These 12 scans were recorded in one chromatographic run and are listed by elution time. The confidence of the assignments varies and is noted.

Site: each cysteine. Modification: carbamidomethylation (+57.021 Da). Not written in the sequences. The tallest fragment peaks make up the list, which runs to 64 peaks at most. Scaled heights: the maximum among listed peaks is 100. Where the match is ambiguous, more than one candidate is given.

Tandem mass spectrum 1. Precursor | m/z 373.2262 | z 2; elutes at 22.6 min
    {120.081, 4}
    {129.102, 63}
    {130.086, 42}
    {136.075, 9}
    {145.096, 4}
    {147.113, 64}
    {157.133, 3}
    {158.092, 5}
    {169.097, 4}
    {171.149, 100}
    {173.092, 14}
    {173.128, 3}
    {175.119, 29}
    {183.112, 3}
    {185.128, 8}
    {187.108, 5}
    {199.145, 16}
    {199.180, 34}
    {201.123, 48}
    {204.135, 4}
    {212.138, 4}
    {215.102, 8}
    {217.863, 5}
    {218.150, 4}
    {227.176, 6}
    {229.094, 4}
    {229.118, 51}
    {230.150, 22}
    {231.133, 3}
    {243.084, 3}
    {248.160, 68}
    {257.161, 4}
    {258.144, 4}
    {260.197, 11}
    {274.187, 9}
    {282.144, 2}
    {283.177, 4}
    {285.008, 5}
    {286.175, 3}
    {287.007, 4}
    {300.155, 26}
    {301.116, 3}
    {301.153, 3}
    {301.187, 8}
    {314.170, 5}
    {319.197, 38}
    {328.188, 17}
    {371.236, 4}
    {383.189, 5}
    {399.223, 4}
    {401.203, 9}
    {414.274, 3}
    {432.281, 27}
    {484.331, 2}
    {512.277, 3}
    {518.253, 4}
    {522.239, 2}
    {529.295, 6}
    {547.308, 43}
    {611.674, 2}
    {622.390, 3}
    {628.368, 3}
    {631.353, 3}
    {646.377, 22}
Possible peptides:
#1 VVDLATK (confidence 99%)
Modifications: none
Calculated mass: 744.4382 Da
Mass error: -0.4 ppm
Residues the ladder does not order: none
Peak identities: 147.113 = y1, 248.160 = y2, 319.197 = y3, 432.281 = y4, 547.308 = y5, 646.377 = y6, 199.145 = b2, 314.170 = b3, 129.102 = y1-H2O, 130.086 = y1-NH3, 230.150 = y2-H2O, 231.133 = y2-NH3, 301.187 = y3-H2O, 414.274 = y4-H2O, 529.295 = y5-H2O, 628.368 = y6-H2O, 171.149 = a2, 286.175 = a3, 145.096 = int. AT-CO, 157.133 = int. LA-CO, 173.092 = int. AT, 185.128 = int. LA, 187.108 = int. VD-CO, 201.123 = int. DL-CO, 215.102 = int. VD, 229.118 = int. DL, 300.155 = int. DLA, 328.188 = int. VDL, 399.223 = int. VDLA, 401.203 = int. DLAT

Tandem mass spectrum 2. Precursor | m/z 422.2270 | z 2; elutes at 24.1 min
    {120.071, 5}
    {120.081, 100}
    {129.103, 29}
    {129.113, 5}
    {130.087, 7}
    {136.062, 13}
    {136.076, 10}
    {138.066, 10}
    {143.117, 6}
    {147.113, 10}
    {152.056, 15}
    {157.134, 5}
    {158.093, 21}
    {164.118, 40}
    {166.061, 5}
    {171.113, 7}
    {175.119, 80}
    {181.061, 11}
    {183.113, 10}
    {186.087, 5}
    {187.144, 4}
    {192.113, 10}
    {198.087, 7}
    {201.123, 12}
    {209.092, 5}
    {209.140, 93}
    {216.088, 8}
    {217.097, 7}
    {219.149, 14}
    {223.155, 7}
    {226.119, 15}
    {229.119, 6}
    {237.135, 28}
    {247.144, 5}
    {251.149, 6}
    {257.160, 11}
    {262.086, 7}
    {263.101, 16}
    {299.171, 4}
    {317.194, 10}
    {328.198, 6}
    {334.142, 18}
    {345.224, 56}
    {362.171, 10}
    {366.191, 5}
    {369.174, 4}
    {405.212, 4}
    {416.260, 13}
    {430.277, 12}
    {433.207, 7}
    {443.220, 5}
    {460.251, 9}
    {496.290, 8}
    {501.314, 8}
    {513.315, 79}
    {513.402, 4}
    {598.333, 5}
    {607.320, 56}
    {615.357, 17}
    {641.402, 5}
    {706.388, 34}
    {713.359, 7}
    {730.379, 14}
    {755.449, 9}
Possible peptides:
#1 HVFDAVR (confidence 99%)
Modifications: none
Calculated mass: 842.4399 Da
Mass error: -0.5 ppm
Residues the ladder does not order: A5-V6
Peak identities: 175.119 = y1, 345.224 = y3, 460.251 = y4, 607.320 = y5, 706.388 = y6, 237.135 = b2, 158.093 = y1-NH3, 257.160 = y2-NH3, 328.198 = y3-NH3, 443.220 = y4-NH3, 366.191 = b3-H2O, 209.140 = a2, 143.117 = int. AV-CO, 171.113 = int. AV, 219.149 = int. VF-CO, 247.144 = int. VF, 263.101 = int. FD, 334.142 = int. FDA, 362.171 = int. VFD, 433.207 = int. VFDA, 120.081 = immonium F, 129.113 = immonium R

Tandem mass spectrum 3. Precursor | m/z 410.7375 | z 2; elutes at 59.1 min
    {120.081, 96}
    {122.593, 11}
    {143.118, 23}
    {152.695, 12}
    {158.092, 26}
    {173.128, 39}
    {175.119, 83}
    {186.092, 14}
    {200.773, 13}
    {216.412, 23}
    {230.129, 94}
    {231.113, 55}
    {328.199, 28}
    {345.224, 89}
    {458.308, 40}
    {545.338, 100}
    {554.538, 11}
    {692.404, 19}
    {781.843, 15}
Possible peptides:
#1 QFSLGLR (confidence 99%)
Modifications: none
Calculated mass: 819.4603 Da
Mass error: +0.2 ppm
Residues the ladder does not order: G5-L6
Peak identities: 175.119 = y1, 345.224 = y3, 458.308 = y4, 545.338 = y5, 692.404 = y6, 158.092 = y1-NH3, 328.199 = y3-NH3, 120.081 = immonium F

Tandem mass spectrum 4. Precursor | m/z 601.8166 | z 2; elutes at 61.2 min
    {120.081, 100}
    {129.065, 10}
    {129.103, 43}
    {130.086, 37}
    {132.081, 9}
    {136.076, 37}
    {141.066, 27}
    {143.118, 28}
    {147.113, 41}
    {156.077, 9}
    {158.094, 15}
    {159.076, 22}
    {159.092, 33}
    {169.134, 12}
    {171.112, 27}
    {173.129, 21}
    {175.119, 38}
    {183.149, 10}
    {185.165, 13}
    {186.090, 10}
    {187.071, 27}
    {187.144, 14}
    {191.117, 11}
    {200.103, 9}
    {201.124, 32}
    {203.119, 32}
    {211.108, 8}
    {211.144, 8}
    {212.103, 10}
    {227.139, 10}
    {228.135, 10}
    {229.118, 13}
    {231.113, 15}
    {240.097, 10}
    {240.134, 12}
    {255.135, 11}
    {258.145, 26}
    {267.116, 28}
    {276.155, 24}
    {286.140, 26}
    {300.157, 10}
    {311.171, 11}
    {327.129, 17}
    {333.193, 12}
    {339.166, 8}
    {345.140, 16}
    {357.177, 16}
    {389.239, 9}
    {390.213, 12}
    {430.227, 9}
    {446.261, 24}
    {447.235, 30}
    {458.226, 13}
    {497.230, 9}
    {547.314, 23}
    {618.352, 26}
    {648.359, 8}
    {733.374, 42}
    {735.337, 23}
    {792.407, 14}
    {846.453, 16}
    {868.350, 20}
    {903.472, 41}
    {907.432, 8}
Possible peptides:
#1 ADLGLDATGIEK (confidence 99%)
Modifications: none
Calculated mass: 1201.6190 Da
Mass error: -0.3 ppm
Residues the ladder does not order: A1-D2
Peak identities: 147.113 = y1, 276.155 = y2, 389.239 = y3, 446.261 = y4, 547.314 = y5, 618.352 = y6, 733.374 = y7, 846.453 = y8, 903.472 = y9, 187.071 = b2, 300.157 = b3, 357.177 = b4, 129.103 = y1-H2O, 130.086 = y1-NH3, 258.145 = y2-H2O, 339.166 = b4-H2O, 159.076 = a2, 286.140 = int. DLG, 345.140 = int. DATG

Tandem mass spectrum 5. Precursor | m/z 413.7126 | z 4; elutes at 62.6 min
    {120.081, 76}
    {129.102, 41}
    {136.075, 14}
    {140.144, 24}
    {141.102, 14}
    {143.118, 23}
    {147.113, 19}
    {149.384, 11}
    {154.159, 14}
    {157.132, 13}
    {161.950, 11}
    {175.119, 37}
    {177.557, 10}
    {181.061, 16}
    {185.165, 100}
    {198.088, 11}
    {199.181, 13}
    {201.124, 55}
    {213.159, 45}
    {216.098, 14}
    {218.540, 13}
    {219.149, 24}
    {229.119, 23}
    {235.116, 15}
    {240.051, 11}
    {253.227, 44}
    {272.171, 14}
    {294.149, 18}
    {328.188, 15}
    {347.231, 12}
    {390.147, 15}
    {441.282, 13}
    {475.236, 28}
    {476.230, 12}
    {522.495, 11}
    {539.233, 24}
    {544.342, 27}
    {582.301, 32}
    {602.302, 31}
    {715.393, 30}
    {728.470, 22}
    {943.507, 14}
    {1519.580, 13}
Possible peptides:
#1 LVHHDIIDAVMNM(ox)K (confidence 85%)
#2 LVHHDIIDAVM(ox)NMK (confidence 15%)
Modifications: oxidation on M13
Calculated mass: 1650.8222 Da
Mass error: -0.5 ppm
Residues the ladder does not order: L1-V2, H3-D5, I7-D8, A9-V10, M11-N12
Peak identities (first sequence): 147.113 = y1, 294.149 = y2, 539.233 = y4, 213.159 = b2, 602.302 = b5, 715.393 = b6, 943.507 = b8, 129.102 = y1-H2O, 475.236 = y4-CH4SO, 185.165 = a2

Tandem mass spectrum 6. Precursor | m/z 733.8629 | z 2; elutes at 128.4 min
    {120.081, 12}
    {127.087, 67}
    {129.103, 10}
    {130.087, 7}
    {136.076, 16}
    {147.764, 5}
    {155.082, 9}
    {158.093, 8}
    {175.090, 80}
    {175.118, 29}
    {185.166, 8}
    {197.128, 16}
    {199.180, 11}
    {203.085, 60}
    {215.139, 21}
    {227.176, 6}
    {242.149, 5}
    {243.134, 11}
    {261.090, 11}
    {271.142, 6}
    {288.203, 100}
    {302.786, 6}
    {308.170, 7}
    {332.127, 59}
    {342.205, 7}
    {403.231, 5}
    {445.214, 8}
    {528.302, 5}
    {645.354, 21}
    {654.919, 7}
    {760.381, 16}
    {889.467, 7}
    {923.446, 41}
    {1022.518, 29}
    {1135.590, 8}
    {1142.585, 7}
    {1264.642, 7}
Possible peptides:
#1 AMEIVYDEIDLR (confidence 99%)
Modifications: none
Calculated mass: 1465.7123 Da
Mass error: -0.7 ppm
Residues the ladder does not order: A1-M2, E8-I9
Peak identities: 175.118 = y1, 288.203 = y2, 403.231 = y3, 645.354 = y5, 760.381 = y6, 923.446 = y7, 1022.518 = y8, 1135.590 = y9, 1264.642 = y10, 203.085 = b2, 332.127 = b3, 445.214 = b4, 158.093 = y1-NH3, 175.090 = a2, 215.139 = int. EI-CO, 243.134 = int. EI, 261.090 = int. ME, 136.076 = immonium Y

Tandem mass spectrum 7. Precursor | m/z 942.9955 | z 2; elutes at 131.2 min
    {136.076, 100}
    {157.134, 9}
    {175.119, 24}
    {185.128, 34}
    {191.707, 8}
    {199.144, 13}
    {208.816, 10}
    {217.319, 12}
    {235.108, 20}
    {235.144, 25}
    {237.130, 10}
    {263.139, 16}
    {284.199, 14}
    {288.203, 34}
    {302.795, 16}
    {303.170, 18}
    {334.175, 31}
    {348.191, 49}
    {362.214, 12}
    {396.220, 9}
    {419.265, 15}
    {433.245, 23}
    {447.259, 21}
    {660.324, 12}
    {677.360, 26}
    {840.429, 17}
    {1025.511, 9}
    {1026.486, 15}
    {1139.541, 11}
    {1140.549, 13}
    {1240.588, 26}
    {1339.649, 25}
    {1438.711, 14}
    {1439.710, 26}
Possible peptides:
#1 IAYVVVTNGGAYPYELR (confidence 99%)
Modifications: none
Calculated mass: 1883.9781 Da
Mass error: -0.9 ppm
Residues the ladder does not order: I1-A2, G9-A11, P13-E15
Peak identities: 175.119 = y1, 288.203 = y2, 677.360 = y5, 840.429 = y6, 1025.511 = y9, 1139.541 = y10, 1240.588 = y11, 1339.649 = y12, 1438.711 = y13, 185.128 = b2, 348.191 = b3, 447.259 = b4, 660.324 = y5-NH3, 157.134 = a2, 419.265 = a4, 199.144 = int. VV, 235.108 = int. AY, 235.144 = int. YV-CO, 263.139 = int. YV, 334.175 = int. AYV, 433.245 = int. AYVV, 136.076 = immonium Y, 1140.549 = y10+i

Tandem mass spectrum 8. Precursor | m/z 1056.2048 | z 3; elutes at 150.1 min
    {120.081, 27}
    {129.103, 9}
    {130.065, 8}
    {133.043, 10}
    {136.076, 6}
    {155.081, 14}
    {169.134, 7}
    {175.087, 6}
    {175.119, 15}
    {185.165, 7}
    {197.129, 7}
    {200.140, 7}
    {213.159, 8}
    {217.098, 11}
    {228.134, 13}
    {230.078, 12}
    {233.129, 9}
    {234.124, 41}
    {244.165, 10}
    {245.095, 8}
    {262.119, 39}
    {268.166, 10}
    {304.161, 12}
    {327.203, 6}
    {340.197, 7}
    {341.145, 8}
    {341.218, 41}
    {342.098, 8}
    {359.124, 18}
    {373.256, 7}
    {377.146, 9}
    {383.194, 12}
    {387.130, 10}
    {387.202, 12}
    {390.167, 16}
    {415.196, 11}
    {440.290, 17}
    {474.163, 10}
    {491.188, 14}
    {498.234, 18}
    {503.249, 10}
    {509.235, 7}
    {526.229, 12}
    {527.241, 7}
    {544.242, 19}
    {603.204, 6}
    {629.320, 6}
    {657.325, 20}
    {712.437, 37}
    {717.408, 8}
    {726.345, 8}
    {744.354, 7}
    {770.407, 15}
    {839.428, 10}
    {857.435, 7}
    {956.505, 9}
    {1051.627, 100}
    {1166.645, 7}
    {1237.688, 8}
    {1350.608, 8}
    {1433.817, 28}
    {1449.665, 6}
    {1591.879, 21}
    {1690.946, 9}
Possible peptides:
#1 NFNDEPGPYELSLVGTPVADPNKPLEVVR (confidence 90%)
Modifications: none
Calculated mass: 3165.5982 Da
Mass error: -1.8 ppm
Residues the ladder does not order: N1-F2, N3-D4, E5-L13, G15-T16, P17-V18, P21-K23, P24-E26
Peak identities: 175.119 = y1, 373.256 = y3, 712.437 = y6, 1051.627 = y9, 1166.645 = y10, 1237.688 = y11, 1433.817 = y13, 717.408 = y13(2+), 1591.879 = y15, 1690.946 = y16, 262.119 = b2, 491.188 = b4, 245.095 = b2-NH3, 474.163 = b4-NH3, 603.204 = b5-NH3, 234.124 = a2, 155.081 = int. PG, 169.134 = int. PV-CO, 185.165 = int. LV-CO, 197.129 = int. PV, 213.159 = int. LV, 230.078 = int. ND, 268.166 = int. PVA, 340.197 = int. PNK, 377.146 = int. FND, 383.194 = int. PVAD, 390.167 = int. PYE, 415.196 = int. PGPY, 503.249 = int. PYEL, 544.242 = int. PGPYE, 657.325 = int. PGPYEL, 120.081 = immonium F, 136.076 = immonium Y

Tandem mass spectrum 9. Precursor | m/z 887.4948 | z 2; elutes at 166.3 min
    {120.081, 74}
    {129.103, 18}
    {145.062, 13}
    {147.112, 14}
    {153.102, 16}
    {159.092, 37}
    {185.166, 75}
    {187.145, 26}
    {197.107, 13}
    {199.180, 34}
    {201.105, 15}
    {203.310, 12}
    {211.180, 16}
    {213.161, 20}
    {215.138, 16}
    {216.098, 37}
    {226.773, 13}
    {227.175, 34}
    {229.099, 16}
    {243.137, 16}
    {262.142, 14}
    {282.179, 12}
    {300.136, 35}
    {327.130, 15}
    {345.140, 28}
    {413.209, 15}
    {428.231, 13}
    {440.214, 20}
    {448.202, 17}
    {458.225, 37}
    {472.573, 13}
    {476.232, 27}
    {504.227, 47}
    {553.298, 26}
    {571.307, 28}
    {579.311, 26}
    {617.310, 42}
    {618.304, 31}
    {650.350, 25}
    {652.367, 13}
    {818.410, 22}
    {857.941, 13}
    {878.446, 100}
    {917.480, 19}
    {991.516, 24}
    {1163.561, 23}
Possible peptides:
#1 LVSGAELLIPMAGFIDK (confidence 90%)
Modifications: none
Calculated mass: 1772.9746 Da
Mass error: +0.2 ppm
Residues the ladder does not order: L1-V2, S3-L8, P10-M11, G13-I15
Peak identities: 147.112 = y1, 262.142 = y2, 579.311 = y5, 650.350 = y6, 878.446 = y8, 991.516 = y9, 213.161 = b2, 129.103 = y1-H2O, 282.179 = b3-H2O, 652.367 = b7-H2O, 185.166 = a2, 216.098 = int. SGA, 300.136 = int. PMA, 345.140 = int. SGAE, 504.227 = int. PMAGF, 617.310 = int. PMAGFI, 120.081 = immonium F

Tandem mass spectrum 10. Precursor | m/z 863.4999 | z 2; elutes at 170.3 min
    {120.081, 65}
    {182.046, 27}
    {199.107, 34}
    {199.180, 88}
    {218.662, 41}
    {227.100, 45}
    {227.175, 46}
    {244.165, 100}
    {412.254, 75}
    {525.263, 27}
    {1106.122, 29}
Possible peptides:
#1 ILFPEINALFGVPAPK (confidence 60%)
Peak identities: 244.165 = y2, 412.254 = y4, 227.175 = b2, 199.180 = a2, 199.107 = int. PE-CO, 227.100 = int. PE, 525.263 = int. PEINA, 120.081 = immonium F

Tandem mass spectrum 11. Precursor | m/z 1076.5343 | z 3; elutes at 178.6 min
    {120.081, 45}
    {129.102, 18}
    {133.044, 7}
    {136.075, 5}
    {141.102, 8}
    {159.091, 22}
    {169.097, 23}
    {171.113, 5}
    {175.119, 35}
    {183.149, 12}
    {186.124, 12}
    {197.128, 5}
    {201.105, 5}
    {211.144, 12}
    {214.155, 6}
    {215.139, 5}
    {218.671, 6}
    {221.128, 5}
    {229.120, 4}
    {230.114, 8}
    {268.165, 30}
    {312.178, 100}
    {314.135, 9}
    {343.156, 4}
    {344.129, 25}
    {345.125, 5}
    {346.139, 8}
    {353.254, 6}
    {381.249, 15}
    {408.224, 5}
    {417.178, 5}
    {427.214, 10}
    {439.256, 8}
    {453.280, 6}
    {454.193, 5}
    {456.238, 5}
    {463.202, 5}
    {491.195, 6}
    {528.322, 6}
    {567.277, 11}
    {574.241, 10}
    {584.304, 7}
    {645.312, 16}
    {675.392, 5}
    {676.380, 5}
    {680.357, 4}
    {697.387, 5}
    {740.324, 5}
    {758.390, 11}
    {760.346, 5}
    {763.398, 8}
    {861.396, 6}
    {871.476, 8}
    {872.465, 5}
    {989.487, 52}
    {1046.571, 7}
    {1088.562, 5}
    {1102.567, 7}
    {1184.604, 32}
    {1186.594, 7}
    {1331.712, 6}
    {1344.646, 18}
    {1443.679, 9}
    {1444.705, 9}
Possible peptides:
#1 GKPAVIFFWPMDFTFVCPSELIAFDHR (confidence 90%)
Modifications: only the fixed ones
Calculated mass: 3226.5773 Da
Mass error: +1.2 ppm
Residues the ladder does not order: G1-K2, P3-V5, I6-W9, P10-F15, P18-E20, A23-D25
Peak identities: 175.119 = y1, 312.178 = y2, 645.312 = y5, 758.390 = y6, 871.476 = y7, 1184.604 = y10, 1344.646 = y11, 1443.679 = y12, 186.124 = b2, 453.280 = b5, 1046.571 = b9, 584.304 = y10-NH3(2+), 169.097 = b2-NH3, 171.113 = int. AV, 268.165 = int. PAV, 314.135 = int. PSE, 344.129 = int. PMD, 345.125 = int. CPS, 381.249 = int. PAVI, 408.224 = int. IFF, 491.195 = int. PMDF, 120.081 = immonium F, 133.044 = immonium C(cam), 159.091 = immonium W

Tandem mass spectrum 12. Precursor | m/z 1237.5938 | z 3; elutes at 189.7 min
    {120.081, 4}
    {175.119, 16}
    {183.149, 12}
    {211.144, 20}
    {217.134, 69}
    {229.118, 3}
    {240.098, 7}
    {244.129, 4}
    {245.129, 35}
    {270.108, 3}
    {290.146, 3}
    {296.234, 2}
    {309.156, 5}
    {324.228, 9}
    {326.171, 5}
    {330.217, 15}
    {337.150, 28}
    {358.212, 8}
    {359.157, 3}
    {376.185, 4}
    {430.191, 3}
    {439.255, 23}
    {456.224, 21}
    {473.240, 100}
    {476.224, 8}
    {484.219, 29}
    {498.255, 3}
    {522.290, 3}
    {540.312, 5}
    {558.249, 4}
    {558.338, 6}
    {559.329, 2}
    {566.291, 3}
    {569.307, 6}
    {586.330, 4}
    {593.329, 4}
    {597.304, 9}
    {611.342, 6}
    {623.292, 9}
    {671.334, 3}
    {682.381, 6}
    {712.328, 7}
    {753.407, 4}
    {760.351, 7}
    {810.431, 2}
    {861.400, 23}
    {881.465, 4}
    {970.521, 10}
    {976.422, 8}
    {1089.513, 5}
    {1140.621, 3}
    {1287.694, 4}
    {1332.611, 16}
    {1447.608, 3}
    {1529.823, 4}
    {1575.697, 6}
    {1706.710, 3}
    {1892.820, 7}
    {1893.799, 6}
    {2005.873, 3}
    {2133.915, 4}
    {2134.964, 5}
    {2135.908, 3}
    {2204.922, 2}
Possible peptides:
#1 (pyro)-QQPFIDIPLIDTAAAGALGEMGADGWIDTHFWDR (confidence 99%)
Modifications: cyclisation to pyroglutamate on the N-terminus
Calculated mass: 3709.7511 Da
Mass error: +2.3 ppm
Residues the ladder does not order: Q1-Q2, I7-A17, G19-M21, G22-D24, G25-W26
Peak identities: 175.119 = y1, 290.146 = y2, 476.224 = y3, 623.292 = y4, 760.351 = y5, 861.400 = y6, 976.422 = y7, 1089.513 = y8, 1332.611 = y10, 1575.697 = y13, 1892.820 = y16, 2005.873 = y17, 240.098 = b2, 337.150 = b3, 484.219 = b4, 597.304 = b5, 712.328 = b6, 309.156 = a3, 456.224 = a4, 569.307 = a5, 244.129 = int. TAA, 324.228 = int. IPL, 326.171 = int. DIP, 358.212 = int. PFI, 359.157 = int. DTAA, 376.185 = int. FID, 439.255 = int. IDIP, 473.240 = int. PFID, 611.342 = int. PLIDTA, 120.081 = immonium F

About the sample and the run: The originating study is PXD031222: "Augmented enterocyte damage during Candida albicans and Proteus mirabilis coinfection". The study's record names Candida albicans and Proteus mirabilis HI4320. Sample details: strain: HI4320; medium: KBM cell culture medium; treatment: none (unconditioned medium); time: 5 h. For digestion, trypsin was used. Data acquired on Q Exactive HF.